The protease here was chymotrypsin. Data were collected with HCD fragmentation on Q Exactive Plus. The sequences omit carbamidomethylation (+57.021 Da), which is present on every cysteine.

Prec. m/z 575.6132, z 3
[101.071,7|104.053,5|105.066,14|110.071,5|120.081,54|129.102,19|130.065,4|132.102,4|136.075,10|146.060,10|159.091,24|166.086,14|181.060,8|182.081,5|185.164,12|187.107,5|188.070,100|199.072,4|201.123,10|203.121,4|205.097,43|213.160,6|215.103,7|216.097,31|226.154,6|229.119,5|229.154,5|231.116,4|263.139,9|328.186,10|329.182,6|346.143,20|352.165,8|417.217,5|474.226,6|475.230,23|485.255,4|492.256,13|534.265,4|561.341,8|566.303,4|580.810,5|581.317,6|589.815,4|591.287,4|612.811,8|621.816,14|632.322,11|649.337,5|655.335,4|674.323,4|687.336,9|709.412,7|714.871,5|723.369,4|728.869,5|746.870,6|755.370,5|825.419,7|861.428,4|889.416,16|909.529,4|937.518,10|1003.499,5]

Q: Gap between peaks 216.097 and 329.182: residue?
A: The interval measures 113.085 and matches leucine or isoleucine (L/I), residue mass 113.084.

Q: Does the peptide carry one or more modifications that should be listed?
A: Yes; oxidation on M6.

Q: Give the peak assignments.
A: 101.071 is imm(Q) | 104.053 is imm(M) | 120.081 is imm(F) | 159.091 is imm(W) | 199.072 is b(2)-NH3 | 205.097 is y(1) | 216.097 is b(2) | 329.182 is b(3) | 352.165 is y(2) | 474.226 is y(7)-H2O++ | 485.255 is internal-PKQM | 612.811 is b(10)-H2O++ | 621.816 is b(10)++ | 632.322 is internal-PKQMF | 687.336 is b(11)++ | 723.369 is y(11)-CH4SO++ | 755.370 is y(11)++ | 825.419 is b(7)-CH4SO | 861.428 is a(7) | 889.416 is b(7)

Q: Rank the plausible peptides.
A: SQLQRM(ox)EPKQMFW (0.99)

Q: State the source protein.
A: Acyl-coenzyme A thioesterase 8 (ACOT8, O14734), residues 196 to 208.

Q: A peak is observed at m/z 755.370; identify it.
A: The peak at m/z 755.370 is assigned to y(11)++, which represents the last 11 residues (LQRMEPKQMFW), charge 2+.

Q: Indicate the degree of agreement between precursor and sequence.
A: Calculation gives m/z 575.6131, hence an error of +0.2 ppm.

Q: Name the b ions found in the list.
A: b2, b3, b7, b10 and b11.